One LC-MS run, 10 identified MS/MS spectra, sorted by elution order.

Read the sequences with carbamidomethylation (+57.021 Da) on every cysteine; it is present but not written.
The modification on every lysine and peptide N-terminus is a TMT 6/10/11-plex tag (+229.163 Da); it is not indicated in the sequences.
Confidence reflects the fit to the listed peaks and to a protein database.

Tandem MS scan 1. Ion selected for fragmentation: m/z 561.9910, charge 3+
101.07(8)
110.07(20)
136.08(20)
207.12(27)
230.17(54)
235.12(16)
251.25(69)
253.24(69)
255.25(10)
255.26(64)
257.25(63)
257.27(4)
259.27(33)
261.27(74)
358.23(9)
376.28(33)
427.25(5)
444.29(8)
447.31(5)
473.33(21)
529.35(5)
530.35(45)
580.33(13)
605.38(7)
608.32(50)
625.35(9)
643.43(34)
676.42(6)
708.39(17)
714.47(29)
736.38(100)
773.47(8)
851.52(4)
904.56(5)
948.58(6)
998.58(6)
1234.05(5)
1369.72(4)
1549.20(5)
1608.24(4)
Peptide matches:
* QSYQPHALGPK (99%)
Formula: C71[13C]8H124N18[15N]2O20 | Species: Mytilus galloprovincialis
Peak assignments:
101.07,imm. Q
110.07,imm. H
136.08,imm. Y
230.17,tag ion
358.23,b(1)
376.28,y(1)
427.25,b(2)-H2O
473.33,y(2)
530.35,y(3)
580.33,a(3)
608.32,b(3)
643.43,y(4)
708.39,a(4)
714.47,y(5)
736.38,b(4)
851.52,y(6)
948.58,y(7)

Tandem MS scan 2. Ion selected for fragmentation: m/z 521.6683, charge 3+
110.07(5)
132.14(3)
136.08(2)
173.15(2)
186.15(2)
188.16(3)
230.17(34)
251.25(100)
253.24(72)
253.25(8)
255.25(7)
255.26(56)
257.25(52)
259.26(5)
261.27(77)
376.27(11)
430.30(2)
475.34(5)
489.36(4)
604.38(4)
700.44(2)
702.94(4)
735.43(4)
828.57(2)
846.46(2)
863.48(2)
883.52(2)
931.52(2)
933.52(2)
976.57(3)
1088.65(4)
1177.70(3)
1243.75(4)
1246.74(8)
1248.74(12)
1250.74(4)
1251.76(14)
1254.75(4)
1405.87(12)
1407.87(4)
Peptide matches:
* KLQMEVK (90%)
Formula: C62[13C]12H130N13[15N]3O17S | Species: Mytilus galloprovincialis
Peak assignments:
230.17,tag ion
376.27,y(1)
475.34,y(2)
604.38,y(3)
735.43,y(4)
828.57,b(3)
846.46,y(5)-NH3
863.48,y(5)
976.57,y(6)
1088.65,b(5)

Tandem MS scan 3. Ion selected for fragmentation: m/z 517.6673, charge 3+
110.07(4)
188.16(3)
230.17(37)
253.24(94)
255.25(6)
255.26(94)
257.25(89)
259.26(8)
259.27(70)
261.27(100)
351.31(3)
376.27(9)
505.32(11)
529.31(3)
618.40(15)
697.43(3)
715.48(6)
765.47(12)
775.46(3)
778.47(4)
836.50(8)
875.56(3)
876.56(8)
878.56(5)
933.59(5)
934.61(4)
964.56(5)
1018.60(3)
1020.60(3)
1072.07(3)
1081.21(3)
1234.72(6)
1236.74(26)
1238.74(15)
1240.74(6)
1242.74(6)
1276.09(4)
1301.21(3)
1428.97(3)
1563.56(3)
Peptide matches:
* KQAFLEK (90%)
Formula: C64[13C]12H126N13[15N]3O17 | Species: Mytilus galloprovincialis
Peak assignments:
230.17,tag ion
376.27,y(1)
505.32,y(2)
618.40,y(3)
715.48,b(2)
765.47,y(4)
836.50,y(5)
933.59,b(4)
964.56,y(6)

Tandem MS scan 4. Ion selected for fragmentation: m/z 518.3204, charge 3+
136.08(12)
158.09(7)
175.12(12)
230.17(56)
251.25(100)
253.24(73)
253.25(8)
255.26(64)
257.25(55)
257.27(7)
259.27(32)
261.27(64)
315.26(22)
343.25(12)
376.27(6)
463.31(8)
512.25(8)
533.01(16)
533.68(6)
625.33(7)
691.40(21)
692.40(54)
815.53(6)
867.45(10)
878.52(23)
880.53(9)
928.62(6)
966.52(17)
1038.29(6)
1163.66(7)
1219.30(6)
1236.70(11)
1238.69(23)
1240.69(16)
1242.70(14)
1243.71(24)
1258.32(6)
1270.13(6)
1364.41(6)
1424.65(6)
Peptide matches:
* KVEILYSSR (90%)
Formula: C65[13C]8H123N15[15N]2O19 | Species: Mytilus galloprovincialis
Peak assignments:
136.08,imm. Y
158.09,y(1)-NH3
175.12,y(1)
230.17,tag ion
512.25,y(4)
625.33,y(5)
815.53,b(3)
867.45,y(7)
928.62,b(4)
966.52,y(8)

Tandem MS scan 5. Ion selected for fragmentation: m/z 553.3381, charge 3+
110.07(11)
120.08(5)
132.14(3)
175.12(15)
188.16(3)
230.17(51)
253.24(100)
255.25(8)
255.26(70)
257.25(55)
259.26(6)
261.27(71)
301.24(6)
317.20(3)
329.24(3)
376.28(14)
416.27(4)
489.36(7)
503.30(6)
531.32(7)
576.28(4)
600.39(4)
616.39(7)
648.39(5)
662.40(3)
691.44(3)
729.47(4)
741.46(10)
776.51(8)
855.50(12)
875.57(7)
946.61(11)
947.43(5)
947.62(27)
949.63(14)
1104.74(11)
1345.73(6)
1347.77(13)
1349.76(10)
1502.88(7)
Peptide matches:
* TKDNPLTAALR (90%)
Formula: C67[13C]8H130N18[15N]2O21 | Species: Mytilus galloprovincialis
Peak assignments:
175.12,y(1)
230.17,tag ion
531.32,y(5)
741.46,y(7)
855.50,y(8)

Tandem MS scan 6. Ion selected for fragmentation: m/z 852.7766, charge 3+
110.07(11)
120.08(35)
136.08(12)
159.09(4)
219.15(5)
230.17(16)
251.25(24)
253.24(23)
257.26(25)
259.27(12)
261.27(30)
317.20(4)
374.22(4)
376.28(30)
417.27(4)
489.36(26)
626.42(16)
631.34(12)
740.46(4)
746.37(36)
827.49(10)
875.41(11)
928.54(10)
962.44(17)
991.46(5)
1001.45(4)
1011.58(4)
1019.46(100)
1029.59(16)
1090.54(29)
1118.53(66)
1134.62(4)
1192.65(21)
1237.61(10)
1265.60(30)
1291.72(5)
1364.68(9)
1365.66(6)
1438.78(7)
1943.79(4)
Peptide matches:
* SGAWDESGVFVYTTSNHIK (99%)
Formula: C110[13C]8H176N26[15N]2O35 | Species: Mytilus galloprovincialis
Peak assignments:
110.07,imm. H
120.08,imm. F
136.08,imm. Y
159.09,imm. W
230.17,tag ion
317.20,b(1)
374.22,b(2)
376.28,y(1)
417.27,a(3)
489.36,y(2)
626.42,y(3)
631.34,b(4)
740.46,y(4)
746.37,b(5)
827.49,y(5)
875.41,b(6)
928.54,y(6)
962.44,b(7)
1001.45,b(8)-H2O
1011.58,y(7)-H2O
1019.46,b(8)
1029.59,y(7)
1090.54,a(9)
1118.53,b(9)
1192.65,y(8)
1237.61,a(10)
1265.60,b(10)
1291.72,y(9)
1364.68,b(11)
1438.78,y(10)

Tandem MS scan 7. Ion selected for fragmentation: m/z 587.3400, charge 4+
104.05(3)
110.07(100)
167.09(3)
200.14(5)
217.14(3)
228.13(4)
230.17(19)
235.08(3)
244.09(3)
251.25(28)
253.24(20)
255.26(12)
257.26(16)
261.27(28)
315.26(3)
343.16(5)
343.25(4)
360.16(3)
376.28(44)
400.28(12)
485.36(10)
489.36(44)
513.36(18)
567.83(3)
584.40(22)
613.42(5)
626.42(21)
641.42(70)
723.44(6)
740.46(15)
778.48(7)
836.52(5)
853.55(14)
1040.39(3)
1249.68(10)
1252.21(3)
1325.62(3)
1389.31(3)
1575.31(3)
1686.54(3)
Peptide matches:
* LGIAGHENIDMILNHLK (99%)
Formula: C99[13C]8H178N26[15N]2O28S | Species: Mytilus galloprovincialis
Peak assignments:
104.05,imm. M
110.07,imm. H
200.14,int. NI-CO
228.13,int. NI
230.17,tag ion
244.09,int. EN
315.26,a(1)
343.16,int. NID
343.25,b(1)
360.16,int. IDM
376.28,y(1)
400.28,b(2)
485.36,a(3)
489.36,y(2)
513.36,b(3)
567.83,b(9)++
584.40,b(4)
613.42,a(5)
626.42,y(3)
641.42,b(5)
723.44,y(4)-NH3
740.46,y(4)
778.48,b(6)
836.52,y(5)-NH3
853.55,y(5)
1249.68,b(10)

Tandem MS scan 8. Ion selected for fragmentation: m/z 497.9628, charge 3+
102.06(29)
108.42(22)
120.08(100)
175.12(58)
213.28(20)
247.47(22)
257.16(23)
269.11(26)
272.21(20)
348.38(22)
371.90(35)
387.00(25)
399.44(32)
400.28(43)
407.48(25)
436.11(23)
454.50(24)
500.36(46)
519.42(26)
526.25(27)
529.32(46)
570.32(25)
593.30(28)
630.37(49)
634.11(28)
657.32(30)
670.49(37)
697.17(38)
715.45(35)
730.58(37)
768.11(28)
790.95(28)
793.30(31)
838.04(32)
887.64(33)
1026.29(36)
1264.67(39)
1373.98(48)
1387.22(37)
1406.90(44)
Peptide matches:
* GLETFSQIIVR (99%)
Formula: C65[13C]4H115N16[15N]O19 | Species: Mytilus galloprovincialis
Peak assignments:
102.06,imm. E
120.08,imm. F
175.12,y(1)
257.16,y(2)-NH3
400.28,b(2)
500.36,y(4)
529.32,b(3)
630.37,b(4)
715.45,y(6)

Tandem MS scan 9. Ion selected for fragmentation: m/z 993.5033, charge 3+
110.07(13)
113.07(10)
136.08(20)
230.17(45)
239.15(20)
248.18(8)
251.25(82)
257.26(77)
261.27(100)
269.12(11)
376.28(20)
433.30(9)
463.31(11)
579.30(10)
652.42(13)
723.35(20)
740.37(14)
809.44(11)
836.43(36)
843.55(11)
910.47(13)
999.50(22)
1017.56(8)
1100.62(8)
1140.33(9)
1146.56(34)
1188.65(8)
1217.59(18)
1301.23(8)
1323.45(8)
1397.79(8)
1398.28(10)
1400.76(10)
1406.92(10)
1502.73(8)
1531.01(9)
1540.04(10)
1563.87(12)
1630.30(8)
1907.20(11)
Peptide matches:
* FSDSGLYFAPADGPHSSFVDYIK (90%)
Formula: C134[13C]8H202N28[15N]2O40 | Species: Mytilus galloprovincialis
Peak assignments:
110.07,imm. H
136.08,imm. Y
230.17,tag ion
376.28,y(1)
579.30,b(3)
652.42,y(3)
723.35,b(5)
836.43,b(6)
999.50,b(7)
1100.62,y(7)
1146.56,b(8)
1217.59,b(9)

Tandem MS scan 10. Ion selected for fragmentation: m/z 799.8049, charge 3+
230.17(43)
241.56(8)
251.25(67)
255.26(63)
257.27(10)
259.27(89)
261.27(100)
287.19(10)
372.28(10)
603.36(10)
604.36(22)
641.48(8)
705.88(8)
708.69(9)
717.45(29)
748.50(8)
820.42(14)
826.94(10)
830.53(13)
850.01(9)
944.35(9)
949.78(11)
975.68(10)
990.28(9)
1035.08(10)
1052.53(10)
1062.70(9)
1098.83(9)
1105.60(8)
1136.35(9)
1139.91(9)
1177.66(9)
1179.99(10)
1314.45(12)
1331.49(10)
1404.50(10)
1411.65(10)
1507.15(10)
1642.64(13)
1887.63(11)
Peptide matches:
* GIGFILYNLKEDAEK (90%)
Formula: C103[13C]12H184N21[15N]3O30 | Species: Mytilus galloprovincialis
Peak assignments:
230.17,tag ion
287.19,b(1)
372.28,a(2)
604.36,b(4)
717.45,b(5)
820.42,y(5)
830.53,b(6)

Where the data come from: organism=Mytilus galloprovincialis. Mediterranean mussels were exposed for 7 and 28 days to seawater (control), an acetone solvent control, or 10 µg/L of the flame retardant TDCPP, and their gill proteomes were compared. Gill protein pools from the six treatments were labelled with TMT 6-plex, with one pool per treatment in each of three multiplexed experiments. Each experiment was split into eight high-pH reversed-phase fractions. Sample details: run type: fraction series; material: gills; mixed conditions: control, solvent control (acetone) and TDCPP 10 µg/L at 7 and 28 days; extract: high pH reversed-phase peptide fraction; fraction: fraction 7. The protease here was trypsin. The spectra were recorded on LTQ Orbitrap Elite.